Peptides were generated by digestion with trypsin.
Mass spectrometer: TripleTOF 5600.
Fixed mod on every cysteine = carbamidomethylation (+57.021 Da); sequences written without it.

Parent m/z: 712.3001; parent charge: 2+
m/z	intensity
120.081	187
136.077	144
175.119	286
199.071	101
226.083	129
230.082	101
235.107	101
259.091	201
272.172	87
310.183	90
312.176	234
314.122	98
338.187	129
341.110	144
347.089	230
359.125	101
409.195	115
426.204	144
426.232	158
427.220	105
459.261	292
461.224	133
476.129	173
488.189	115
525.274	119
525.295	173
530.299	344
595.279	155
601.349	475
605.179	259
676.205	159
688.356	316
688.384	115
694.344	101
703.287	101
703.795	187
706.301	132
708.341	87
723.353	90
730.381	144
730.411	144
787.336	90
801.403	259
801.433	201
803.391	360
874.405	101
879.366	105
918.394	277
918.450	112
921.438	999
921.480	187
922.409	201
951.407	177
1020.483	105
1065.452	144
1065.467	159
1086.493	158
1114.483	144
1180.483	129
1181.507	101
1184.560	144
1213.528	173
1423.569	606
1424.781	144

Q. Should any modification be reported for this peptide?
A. None.

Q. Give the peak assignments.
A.
* 175.119 = y1+ +R
* 312.176 = y2+ +H
* 525.295 = y4+ +VN
* 688.356 = y5+ +Y
* 803.391 = y6+ +D
* 918.394 = y7+ +D
* 1065.467 = y8+ +F
* 1180.483 = y9+ +D
* 359.125 = b3+ +END
* 409.195 = y3-NH3+
* 226.083 = b2-H2O+
* 341.110 = b3-H2O+
* 703.287 = p-H2O++
* 703.795 = p-NH3++
* 120.081 = imm F
* 136.077 = imm Y

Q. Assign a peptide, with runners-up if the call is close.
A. ENDFDDYVNHR (0.90)

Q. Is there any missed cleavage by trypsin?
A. No missed sites.

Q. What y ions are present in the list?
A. y1, y2, y4, y5, y6, y7, y8 and y9.